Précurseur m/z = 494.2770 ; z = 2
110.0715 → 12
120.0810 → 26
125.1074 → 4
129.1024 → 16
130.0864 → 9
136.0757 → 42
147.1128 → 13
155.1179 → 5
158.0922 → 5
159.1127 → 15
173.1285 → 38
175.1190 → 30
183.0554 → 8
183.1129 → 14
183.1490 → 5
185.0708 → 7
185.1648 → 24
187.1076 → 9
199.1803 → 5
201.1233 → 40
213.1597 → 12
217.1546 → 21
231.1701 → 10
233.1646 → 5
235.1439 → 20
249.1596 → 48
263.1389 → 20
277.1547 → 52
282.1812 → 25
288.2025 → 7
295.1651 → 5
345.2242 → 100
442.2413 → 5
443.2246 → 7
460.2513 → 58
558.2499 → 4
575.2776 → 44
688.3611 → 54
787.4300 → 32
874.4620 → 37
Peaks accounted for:
175.1190  y1 +R
288.2025  y2 +I
345.2242  y3 +G
460.2513  y4 +N(deam)
575.2776  y5 +D
688.3611  y6 +L
787.4300  y7 +V
874.4620  y8 +S
201.1233  b2 +LS
158.0922  y1-NH3
442.2413  y4-H2O
443.2246  y4-NH3
558.2499  y5-NH3
183.1129  b2-H2O
282.1812  b3-H2O
173.1285  a2
159.1127  int. SV-CO
185.1648  int. VL-CO
187.1076  int. SV
213.1597  int. VL
ID: LSVLDN(deam)GIR [high]
PTMs: deamidation on N6 | Precursor error: -0.2 ppm | Intensity explained: 63% | Bonds covered: 8 of 8 | Precursor neutral mass: 986.539 Da

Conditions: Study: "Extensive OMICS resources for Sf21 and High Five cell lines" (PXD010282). Organisms in this study: Spodoptera frugiperda and Trichoplusia ni. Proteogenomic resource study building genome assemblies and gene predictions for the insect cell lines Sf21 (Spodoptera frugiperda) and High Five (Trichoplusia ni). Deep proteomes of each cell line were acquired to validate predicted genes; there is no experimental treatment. Experimental condition: strain: Sf21; material: cells; extract: tryptic peptides, high pH reversed-phase prefractionated; method: MaxQuant Andromeda peak list, HCD FTMS. The enzyme used for digestion was trypsin. Multiply charged fragments may be listed at their singly charged m/z, since the data were charge-deconvoluted.